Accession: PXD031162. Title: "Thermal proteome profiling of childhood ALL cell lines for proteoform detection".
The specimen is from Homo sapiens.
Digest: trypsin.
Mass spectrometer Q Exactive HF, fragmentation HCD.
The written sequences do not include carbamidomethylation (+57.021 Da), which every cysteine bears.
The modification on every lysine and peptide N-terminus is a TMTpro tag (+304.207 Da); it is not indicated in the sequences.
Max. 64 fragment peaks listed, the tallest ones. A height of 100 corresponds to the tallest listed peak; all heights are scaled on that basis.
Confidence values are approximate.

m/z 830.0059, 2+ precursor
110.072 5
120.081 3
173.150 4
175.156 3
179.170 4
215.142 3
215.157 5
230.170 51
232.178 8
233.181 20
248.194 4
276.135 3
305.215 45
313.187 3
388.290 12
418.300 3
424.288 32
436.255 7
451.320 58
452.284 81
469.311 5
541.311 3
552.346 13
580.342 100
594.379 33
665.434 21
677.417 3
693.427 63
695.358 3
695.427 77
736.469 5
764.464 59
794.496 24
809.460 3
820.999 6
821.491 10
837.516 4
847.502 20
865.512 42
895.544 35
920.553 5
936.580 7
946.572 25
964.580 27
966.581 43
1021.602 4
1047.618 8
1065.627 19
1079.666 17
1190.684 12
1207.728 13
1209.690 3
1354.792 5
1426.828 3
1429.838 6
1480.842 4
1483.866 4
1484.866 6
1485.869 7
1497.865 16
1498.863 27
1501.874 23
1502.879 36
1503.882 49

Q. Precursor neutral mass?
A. Take the m/z, subtract 1.00728, multiply what remains by 2, and you get 1657.997 Da.

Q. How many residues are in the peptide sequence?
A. Its length is 9 residues.

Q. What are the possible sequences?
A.
#1 FQIATVTE(me)K 0.90

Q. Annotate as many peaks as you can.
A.
* 120.081 = imm F
* 305.215 = cleaved tag
* 313.187 = internal-QIA
* 424.288 = a1
* 451.320 = y1
* 452.284 = b1
* 552.346 = a2
* 580.342 = b2
* 594.379 = y2
* 665.434 = a3
* 677.417 = y3-H2O
* 693.427 = b3
* 695.427 = y3
* 736.469 = a4
* 764.464 = b4
* 794.496 = y4
* 820.999 = prec-H2O²⁺
* 821.491 = prec-NH3²⁺
* 837.516 = a5
* 847.502 = b5-H2O
* 865.512 = b5
* 895.544 = y5
* 936.580 = a6
* 946.572 = b6-H2O
* 964.580 = b6
* 966.581 = y6
* 1047.618 = b7-H2O
* 1065.627 = b7
* 1079.666 = y7
* 1190.684 = b8-H2O
* 1207.728 = y8

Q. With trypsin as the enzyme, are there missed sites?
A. No, none.

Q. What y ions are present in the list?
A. y1, y2, y3, y4, y5, y6, y7 and y8.